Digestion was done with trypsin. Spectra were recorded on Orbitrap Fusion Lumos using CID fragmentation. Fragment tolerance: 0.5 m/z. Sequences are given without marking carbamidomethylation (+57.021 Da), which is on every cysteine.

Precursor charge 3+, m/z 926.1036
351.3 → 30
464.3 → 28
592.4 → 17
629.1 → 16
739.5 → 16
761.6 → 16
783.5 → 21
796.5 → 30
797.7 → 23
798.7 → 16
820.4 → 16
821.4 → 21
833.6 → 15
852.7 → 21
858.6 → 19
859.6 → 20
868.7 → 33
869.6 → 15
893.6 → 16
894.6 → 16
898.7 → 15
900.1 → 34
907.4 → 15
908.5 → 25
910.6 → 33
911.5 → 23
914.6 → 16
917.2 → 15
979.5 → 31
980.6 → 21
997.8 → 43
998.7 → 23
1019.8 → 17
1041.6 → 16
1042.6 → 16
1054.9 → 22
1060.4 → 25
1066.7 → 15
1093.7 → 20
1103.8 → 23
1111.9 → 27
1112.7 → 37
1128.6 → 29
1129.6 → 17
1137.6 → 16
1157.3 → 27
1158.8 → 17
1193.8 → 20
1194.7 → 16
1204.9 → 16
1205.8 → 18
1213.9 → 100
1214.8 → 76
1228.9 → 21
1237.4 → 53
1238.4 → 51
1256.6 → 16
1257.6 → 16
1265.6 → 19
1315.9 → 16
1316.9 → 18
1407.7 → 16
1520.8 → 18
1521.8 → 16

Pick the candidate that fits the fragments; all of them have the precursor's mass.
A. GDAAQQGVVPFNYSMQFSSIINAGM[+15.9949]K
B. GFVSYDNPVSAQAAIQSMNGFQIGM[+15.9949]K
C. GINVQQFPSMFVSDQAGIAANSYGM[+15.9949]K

Candidate B. Matched b and y ions per candidate: 3 for A, 23 for B and 1 for C.

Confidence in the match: secure, 99%
Peaks accounted for:
* 1213.9 = b23++
* 1237.4 = y23++
* 997.8 = y19++
* 910.6 = y8
* 868.7 = b17++
* 979.5 = b9
* 796.5 = y7
* 351.3 = y3
* 1128.6 = y10
* 464.3 = y4
* 1157.3 = b22++
* 911.5 = y8 M+1
* 1054.9 = y20++
* 980.6 = b9 M+1
* 783.5 = b7
* 859.6 = b17-H2O++
* 1193.8 = y22++
* 1265.6 = b12
* 1520.8 = b15
* 592.4 = y5
* 1129.6 = y10 M+1
* 1019.8 = b20++
* 739.5 = y6
* 1204.9 = b23-H2O++
* 1315.9 = b25++
* 1407.7 = b14
* 1521.8 = b15 M+1
* 1137.6 = b11
* 1256.6 = y11
* 1041.6 = y9
* 820.4 = y15++
* 1066.7 = b10